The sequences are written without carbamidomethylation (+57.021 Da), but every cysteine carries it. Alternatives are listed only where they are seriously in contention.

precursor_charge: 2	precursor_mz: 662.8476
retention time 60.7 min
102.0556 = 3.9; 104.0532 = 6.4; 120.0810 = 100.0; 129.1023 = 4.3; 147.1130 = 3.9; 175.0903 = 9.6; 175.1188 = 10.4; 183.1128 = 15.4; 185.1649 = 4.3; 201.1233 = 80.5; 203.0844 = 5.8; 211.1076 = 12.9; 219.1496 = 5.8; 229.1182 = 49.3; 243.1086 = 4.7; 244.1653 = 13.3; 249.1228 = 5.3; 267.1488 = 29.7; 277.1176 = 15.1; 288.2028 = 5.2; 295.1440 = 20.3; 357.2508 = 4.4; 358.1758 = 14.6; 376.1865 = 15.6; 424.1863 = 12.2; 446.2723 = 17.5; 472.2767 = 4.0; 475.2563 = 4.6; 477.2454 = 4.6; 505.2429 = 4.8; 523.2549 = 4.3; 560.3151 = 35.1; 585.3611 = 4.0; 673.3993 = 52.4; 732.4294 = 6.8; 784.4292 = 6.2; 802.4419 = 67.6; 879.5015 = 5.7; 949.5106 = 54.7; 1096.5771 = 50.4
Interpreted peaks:
- y1 +R, 175.12
- y2 +L, 288.20
- y4 +GT, 446.27
- y5 +N, 560.32
- y6 +L, 673.40
- y7 +E, 802.44
- y8 +F, 949.51
- y8^2, 475.26
- y9 +F, 1096.58
- b2 +EV, 229.12
- b3 +F, 376.19
- b4 +F, 523.25
- y7-18, 784.43
- b2-18, 211.11
- b3-18, 358.18
- b4-18, 505.24
- a1, 102.06
- a2, 201.12
- int. FE-28, 249.12
- int. FF-28, 267.15
- int. FE, 277.12
- int. FF, 295.14
- int. FFE, 424.19
- immonium F, 120.08
Proposed peptide: EVFFELNGTLR
ID confidence: 0.99
Alternatives: none
Mods: none | Calculated monoisotopic mass: 1323.6823 Da | Protein: Pyruvate carboxylase (PSYICH_LOCUS11609, A0A9P0CYZ9) | Residues: 1081-1091 | Residues the ladder does not order: E1-V2, G8-T9

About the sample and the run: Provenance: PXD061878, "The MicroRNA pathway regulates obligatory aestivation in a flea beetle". Sample species: Psylliodes chrysocephalus. Sample conditions: material: whole body, adult females (pool of 4). Digestion was done with trypsin. Fragmentation was carried out by HCD, with Q Exactive as the instrument.